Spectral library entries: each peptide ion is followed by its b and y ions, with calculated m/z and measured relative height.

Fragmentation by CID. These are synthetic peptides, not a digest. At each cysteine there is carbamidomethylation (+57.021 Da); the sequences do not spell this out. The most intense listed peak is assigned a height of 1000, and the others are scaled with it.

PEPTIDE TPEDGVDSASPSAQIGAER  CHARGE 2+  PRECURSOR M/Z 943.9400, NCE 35
  mz=304.162 int=13 [y2]
  mz=328.150 int=22 [b3]
  mz=375.199 int=19 [y3]
  mz=432.220 int=166 [y4]
  mz=443.177 int=72 [b4]
  mz=500.199 int=19 [b5]
  mz=508.262 int=2 [y10++]
  mz=545.304 int=124 [y5]
  mz=587.297 int=3 [y12++]
  mz=599.267 int=79 [b6]
  mz=644.810 int=2 [y13++]
  mz=673.363 int=128 [y6]
  mz=694.344 int=5 [y14++]
  mz=714.294 int=211 [b7]
  mz=744.400 int=75 [y7]
  mz=780.368 int=6 [y16++]
  mz=801.326 int=38 [b8]
  mz=831.432 int=53 [y8]
  mz=844.890 int=29 [y17++]
  mz=872.363 int=107 [b9]
  mz=893.416 int=112 [y18++]
  mz=928.485 int=1000 [y9]
  mz=959.395 int=64 [b10]
  mz=1015.517 int=739 [y10]
  mz=1056.448 int=9 [b11]
  mz=1086.554 int=236 [y11]
  mz=1143.480 int=16 [b12]
  mz=1173.586 int=402 [y12]
  mz=1214.517 int=41 [b13]
  mz=1288.613 int=461 [y13]
  mz=1342.576 int=43 [b14]
  mz=1387.681 int=45 [y14]
  mz=1444.703 int=127 [y15]
  mz=1455.660 int=74 [b15]
  mz=1512.681 int=9 [b16]
  mz=1559.730 int=63 [y16]
  mz=1583.718 int=15 [b17]
  mz=1688.772 int=21 [y17]
  mz=1712.761 int=22 [b18]
  mz=1785.825 int=1 [y18]

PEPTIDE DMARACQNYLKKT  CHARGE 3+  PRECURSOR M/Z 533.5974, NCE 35
  mz=237.610 int=15 [b4++]
  mz=245.173 int=58 [y4++]
  mz=247.075 int=79 [b2]
  mz=248.160 int=130 [y2]
  mz=273.129 int=23 [b5++]
  mz=318.112 int=26 [b3]
  mz=326.705 int=51 [y5++]
  mz=353.144 int=84 [b6++]
  mz=376.255 int=95 [y3]
  mz=383.727 int=65 [y6++]
  mz=417.173 int=136 [b7++]
  mz=447.756 int=249 [y7++]
  mz=474.195 int=980 [b8++]
  mz=474.213 int=980 [b4]
  mz=489.340 int=875 [y4]
  mz=527.771 int=75 [y8++]
  mz=545.250 int=86 [b5]
  mz=555.726 int=200 [b9++]
  mz=563.290 int=86 [y9++]
  mz=612.268 int=163 [b10++]
  mz=641.340 int=99 [y10++]
  mz=652.403 int=323 [y5]
  mz=676.316 int=64 [b11++]
  mz=676.859 int=913 [y11++]
  mz=705.281 int=200 [b6]
  mz=740.363 int=1000 [b12++]
  mz=742.379 int=136 [y12++]
  mz=766.446 int=154 [y6]
  mz=833.339 int=133 [b7]
  mz=894.504 int=67 [y7]
  mz=947.382 int=223 [b8]
  mz=1054.535 int=5 [y8]
  mz=1110.446 int=35 [b9]
  mz=1125.572 int=2 [y9]
  mz=1223.530 int=57 [b10]
  mz=1351.625 int=14 [b11]
  mz=1352.710 int=14 [y11]

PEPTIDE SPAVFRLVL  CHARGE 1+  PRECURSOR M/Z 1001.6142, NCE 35
  mz=344.254 int=3 [y3]
  mz=355.198 int=69 [b4]
  mz=500.355 int=96 [y4]
  mz=502.266 int=111 [b5]
  mz=647.424 int=111 [y5]
  mz=658.367 int=815 [b6]
  mz=746.492 int=101 [y6]
  mz=771.451 int=344 [b7]
  mz=817.529 int=231 [y7]
  mz=870.520 int=1000 [b8]
  mz=914.582 int=75 [y8]